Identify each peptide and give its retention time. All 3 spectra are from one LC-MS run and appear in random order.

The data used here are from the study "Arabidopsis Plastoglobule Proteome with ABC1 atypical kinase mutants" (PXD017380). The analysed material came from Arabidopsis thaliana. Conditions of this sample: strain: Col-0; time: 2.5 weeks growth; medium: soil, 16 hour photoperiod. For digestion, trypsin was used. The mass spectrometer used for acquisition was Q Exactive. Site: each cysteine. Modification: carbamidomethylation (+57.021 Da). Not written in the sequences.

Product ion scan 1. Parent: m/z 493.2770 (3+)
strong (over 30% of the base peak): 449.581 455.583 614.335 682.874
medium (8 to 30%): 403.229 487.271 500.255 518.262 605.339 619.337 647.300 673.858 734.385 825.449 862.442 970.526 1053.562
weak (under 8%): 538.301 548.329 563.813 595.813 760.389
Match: LHTRPLLEDLDR
Chance of being right: 99%
Next best: none
Marked peaks: y3 at 403.229 | y11(3+) at 455.583 | precursor-H2O(3+) at 487.271 | y4-H2O at 500.255 | y4 at 518.262 | b9(2+) at 538.301 | y9(2+) at 563.813 | y10-H2O(2+) at 605.339 | y10(2+) at 614.335 | y5 at 647.300 | y11-H2O(2+) at 673.858 | y11(2+) at 682.874 | y6 at 760.389 | y8 at 970.526
Eluted at 29.0 min

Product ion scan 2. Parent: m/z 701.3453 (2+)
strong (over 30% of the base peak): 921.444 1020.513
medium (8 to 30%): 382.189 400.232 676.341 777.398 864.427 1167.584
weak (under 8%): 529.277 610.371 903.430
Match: SFFVGSTFEGAPR
Chance of being right: 99%
Next best: none
Marked peaks: y4 at 400.232 | y5 at 529.277 | y6 at 676.341 | y7 at 777.398 | y8 at 864.427 | y9-H2O at 903.430 | y9 at 921.444 | y10 at 1020.513 | y11 at 1167.584
Eluted at 35.7 min

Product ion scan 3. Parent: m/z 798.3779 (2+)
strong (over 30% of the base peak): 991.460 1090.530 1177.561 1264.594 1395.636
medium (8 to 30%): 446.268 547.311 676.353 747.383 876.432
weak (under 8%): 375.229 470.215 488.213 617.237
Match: VTMSSVDEAETAVEK
Chance of being right: 99%
Next best: none
Marked peaks: y5 at 547.311 | y6 at 676.353 | y8 at 876.432 | y9 at 991.460 | y10 at 1090.530 | y11 at 1177.561 | y12 at 1264.594 | y13 at 1395.636
Eluted at 30.6 min